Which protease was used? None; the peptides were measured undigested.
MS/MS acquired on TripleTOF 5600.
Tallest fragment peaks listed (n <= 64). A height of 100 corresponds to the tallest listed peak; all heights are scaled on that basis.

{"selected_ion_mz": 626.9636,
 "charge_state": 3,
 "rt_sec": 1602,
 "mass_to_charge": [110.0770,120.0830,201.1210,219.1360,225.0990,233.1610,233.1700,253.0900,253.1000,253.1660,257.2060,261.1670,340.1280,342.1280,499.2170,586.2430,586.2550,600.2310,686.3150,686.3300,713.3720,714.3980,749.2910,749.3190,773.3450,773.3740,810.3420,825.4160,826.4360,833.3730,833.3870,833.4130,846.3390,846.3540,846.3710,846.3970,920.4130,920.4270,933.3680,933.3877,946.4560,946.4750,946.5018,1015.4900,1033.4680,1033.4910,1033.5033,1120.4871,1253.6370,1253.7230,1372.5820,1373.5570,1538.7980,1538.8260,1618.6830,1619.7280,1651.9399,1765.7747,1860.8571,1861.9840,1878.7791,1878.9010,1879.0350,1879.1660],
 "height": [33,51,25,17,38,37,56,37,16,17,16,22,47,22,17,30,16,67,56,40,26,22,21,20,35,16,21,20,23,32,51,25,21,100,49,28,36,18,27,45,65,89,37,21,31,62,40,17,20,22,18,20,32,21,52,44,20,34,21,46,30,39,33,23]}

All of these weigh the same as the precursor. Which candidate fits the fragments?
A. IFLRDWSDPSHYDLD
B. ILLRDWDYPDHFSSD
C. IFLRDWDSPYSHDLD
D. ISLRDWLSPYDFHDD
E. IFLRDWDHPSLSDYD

C, which is IFLRDWDSPYSHDLD.

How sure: confident
Ion assignments: 120.0830 immonium F, 233.1610 a2, 499.2170 y4, 586.2430 y5, 749.3190 y6, 846.3710 y7, 933.3877 y8, 946.4750 b7, 1015.4900 b8-H2O, 1033.5033 b8, 1618.6830 y13, 1765.7747 y14